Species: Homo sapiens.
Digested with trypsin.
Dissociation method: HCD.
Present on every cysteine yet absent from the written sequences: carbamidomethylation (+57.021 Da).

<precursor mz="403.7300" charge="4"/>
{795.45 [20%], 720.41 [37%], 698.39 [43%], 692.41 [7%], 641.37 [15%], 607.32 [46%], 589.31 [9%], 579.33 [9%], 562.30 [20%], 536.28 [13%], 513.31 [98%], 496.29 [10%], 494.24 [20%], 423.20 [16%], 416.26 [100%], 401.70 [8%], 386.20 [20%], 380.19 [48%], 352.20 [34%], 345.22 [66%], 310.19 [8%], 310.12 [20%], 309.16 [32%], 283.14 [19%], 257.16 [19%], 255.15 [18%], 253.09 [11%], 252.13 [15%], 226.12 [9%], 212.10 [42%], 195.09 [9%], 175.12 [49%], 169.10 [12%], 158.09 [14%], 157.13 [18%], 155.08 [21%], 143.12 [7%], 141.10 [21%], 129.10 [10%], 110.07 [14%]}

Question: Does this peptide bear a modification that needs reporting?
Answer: No.

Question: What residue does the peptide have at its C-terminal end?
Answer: The residue is arginine (R).

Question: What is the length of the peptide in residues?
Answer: Peptide length = 17 residues.

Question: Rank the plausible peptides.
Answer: {"ALGHDLLPPGGAPAGLR": "99%"}

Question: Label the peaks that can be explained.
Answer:
| m/z | ion |
|---|---|
| 110.07 | immonium H |
| 141.10 | int. AP-CO |
| 155.08 | int. PG |
| 157.13 | a2 |
| 158.09 | y1-NH3 |
| 169.10 | int. AP |
| 175.12 | y1 |
| 195.09 | int. GH |
| 212.10 | int. PGG |
| 226.12 | int. GAP |
| 252.13 | int. PPG |
| 253.09 | int. HD |
| 257.16 | y5 2+ |
| 283.14 | int. PGGA |
| 309.16 | int. PPGG |
| 310.12 | int. GHD |
| 345.22 | y3 |
| 380.19 | int. PPGGA |
| 416.26 | y4 |
| 423.20 | int. LGHD |
| 494.24 | b5 |
| 496.29 | y5-NH3 |
| 513.31 | y5 |
| 579.33 | a6 |
| 589.31 | b6-H2O |
| 607.32 | b6 |
| 641.37 | y7 |
| 692.41 | a7 |
| 698.39 | y8 |
| 720.41 | b7 |
| 795.45 | y9 |

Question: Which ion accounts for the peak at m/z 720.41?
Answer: The identity of the m/z 720.41 peak is b7: the first 7 residues (ALGHDLL), charge 1+.